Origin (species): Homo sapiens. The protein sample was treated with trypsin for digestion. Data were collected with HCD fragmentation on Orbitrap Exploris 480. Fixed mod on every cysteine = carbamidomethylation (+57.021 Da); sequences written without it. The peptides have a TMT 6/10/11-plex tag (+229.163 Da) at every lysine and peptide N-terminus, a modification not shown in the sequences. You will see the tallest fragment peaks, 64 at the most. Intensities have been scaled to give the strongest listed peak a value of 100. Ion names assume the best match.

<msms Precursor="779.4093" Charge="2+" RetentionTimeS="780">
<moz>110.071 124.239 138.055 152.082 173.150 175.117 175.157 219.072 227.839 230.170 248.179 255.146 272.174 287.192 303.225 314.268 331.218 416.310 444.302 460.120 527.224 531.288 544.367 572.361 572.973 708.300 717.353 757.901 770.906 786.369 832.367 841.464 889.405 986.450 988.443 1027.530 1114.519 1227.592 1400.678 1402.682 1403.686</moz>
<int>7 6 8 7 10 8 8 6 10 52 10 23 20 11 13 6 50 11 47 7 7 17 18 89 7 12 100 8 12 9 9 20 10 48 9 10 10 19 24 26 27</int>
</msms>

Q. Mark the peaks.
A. y1 = 175.117, whole tag = 230.170, y2-NH3 = 255.146, y2 = 272.174, a1 = 303.225, b1 = 331.218, a2 = 416.310, b2 = 444.302, y5 = 531.288, a3 = 544.367, b3 = 572.361, y7 = 717.353, parent-NH3++ = 770.906, y8 = 832.367, b6 = 841.464, y9 = 889.405, y10 = 986.450, b8 = 1027.530, y11 = 1114.519, y12 = 1227.592

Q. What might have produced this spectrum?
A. TLQPGDGEASTPR
Assignment confidence: 0.99